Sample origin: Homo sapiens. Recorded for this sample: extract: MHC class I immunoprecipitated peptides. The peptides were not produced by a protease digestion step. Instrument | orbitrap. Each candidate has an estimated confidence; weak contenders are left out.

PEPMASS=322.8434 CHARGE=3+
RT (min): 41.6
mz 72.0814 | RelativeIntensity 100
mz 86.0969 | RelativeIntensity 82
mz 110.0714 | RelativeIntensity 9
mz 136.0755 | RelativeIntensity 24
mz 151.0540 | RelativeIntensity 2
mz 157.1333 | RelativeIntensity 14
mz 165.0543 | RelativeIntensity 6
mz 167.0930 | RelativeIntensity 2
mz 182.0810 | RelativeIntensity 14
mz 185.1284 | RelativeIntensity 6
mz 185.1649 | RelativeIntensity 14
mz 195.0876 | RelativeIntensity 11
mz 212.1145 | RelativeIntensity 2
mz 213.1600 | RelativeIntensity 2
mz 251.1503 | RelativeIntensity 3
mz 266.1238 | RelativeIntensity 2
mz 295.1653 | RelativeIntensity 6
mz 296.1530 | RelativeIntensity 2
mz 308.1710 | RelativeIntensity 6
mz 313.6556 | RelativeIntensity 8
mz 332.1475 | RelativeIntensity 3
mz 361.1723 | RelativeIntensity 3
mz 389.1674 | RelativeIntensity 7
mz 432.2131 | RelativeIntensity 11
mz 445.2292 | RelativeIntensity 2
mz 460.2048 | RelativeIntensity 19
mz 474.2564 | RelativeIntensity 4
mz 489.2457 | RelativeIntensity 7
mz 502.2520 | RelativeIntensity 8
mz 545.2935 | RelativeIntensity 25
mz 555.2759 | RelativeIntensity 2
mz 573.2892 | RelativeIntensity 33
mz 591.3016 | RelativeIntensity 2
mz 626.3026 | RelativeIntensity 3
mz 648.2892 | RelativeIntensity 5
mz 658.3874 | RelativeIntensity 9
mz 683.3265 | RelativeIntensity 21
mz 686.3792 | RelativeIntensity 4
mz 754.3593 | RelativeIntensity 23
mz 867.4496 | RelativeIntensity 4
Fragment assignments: V immonium = 72.0814 | L/I immonium = 86.0969 | H immonium = 110.0714 | Y immonium = 136.0755 | internal-LA-CO = 157.1333 | internal-GH-CO = 167.0930 | y1 = 182.0810 | internal-LA = 185.1284 | a2 = 185.1649 | internal-GH = 195.0876 | b2 = 213.1600 | internal-HL = 251.1503 | internal-AGH = 266.1238 | y2 = 295.1653 | internal-GHL = 308.1710 | y5^2+ = 313.6556 | internal-HGH = 332.1475 | internal-GHGH = 389.1674 | internal-HGHL = 445.2292 | y4 = 489.2457 | y5 = 626.3026 | y6 = 683.3265 | y7 = 754.3593 | y8 = 867.4496
Peptide: VLAGHGHLY
Probability: 99%
Modified residues: none | Molecular formula: C45H67N13O11 | Monoisotopic mass: 965.5083 Da | Intensity explained: 73% | Cleavages seen: 7 of 8 | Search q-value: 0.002 | Observed mass: 965.508 Da | Order not shown by the fragments: G6-H7